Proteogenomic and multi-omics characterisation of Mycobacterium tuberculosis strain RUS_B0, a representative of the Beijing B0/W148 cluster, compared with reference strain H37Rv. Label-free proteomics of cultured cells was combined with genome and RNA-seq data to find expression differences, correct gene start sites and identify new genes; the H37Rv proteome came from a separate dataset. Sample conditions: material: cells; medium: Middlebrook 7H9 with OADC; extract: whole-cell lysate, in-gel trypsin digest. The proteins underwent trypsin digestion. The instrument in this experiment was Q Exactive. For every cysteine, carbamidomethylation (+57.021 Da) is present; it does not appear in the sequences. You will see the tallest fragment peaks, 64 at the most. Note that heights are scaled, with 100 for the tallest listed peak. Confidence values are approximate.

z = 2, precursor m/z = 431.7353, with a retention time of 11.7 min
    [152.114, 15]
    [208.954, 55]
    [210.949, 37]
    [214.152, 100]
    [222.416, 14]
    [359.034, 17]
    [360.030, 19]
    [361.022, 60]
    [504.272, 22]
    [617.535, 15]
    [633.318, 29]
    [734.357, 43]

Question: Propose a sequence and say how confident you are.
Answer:
#1 KTEELSR: high

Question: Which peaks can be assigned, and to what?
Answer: 504.272 y4+, 633.318 y5+, 734.357 y6+

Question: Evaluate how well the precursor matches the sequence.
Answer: Calculated m/z 431.7351 implies an error of +0.5 ppm.